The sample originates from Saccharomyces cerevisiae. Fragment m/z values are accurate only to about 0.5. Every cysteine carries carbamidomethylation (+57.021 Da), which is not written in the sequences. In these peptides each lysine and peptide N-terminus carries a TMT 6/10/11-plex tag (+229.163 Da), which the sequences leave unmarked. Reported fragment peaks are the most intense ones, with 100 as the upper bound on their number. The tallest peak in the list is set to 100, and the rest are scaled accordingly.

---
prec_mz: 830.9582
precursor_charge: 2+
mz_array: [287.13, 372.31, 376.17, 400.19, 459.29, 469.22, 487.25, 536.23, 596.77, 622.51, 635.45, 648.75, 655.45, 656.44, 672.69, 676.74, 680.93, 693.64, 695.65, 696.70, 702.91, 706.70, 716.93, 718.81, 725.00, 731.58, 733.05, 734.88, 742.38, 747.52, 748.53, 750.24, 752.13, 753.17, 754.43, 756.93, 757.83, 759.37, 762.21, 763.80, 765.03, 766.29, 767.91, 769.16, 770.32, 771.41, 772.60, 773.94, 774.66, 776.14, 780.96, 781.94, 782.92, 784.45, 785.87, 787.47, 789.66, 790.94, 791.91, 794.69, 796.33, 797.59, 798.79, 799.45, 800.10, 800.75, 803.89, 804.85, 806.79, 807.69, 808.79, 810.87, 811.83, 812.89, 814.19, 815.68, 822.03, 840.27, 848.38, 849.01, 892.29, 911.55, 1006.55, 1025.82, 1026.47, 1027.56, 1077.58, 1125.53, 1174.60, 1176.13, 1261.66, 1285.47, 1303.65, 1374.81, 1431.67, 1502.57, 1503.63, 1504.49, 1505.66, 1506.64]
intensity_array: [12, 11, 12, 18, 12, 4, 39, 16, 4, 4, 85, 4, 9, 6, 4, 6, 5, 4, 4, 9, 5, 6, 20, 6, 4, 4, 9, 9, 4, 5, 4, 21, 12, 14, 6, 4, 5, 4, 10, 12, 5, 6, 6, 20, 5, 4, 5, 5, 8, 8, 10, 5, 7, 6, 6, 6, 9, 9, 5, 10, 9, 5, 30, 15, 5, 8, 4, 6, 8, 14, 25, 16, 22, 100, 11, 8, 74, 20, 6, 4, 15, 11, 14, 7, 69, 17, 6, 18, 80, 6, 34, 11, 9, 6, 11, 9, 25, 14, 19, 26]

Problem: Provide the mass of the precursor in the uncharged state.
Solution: By the relation M = (m/z − 1.00728) × 2, M is 1659.902 Da.

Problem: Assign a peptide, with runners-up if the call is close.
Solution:
1) GLSPANAADVCK	confident, 99%

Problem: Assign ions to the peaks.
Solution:
ion	m/z
y3	635.45
y9	1174.60
parent-H2O++	822.03
b9	1026.47
b3	487.25
y10	1261.66
y4	750.24
b7	840.27
b10	1125.53
b2	400.19
b9 iso1	1027.56
y2	536.23
y6	892.29
y7	1006.55
y1	376.17
a3	459.29
b1	287.13
b11	1285.47
a2	372.31
b8	911.55
b5	655.45
y8	1077.58
y11	1374.81
b3-H2O	469.22

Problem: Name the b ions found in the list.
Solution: b1, b2, b3, b5, b7, b8, b9, b10 and b11.

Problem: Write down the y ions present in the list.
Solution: y1, y2, y3, y4, y6, y7, y8, y9, y10 and y11.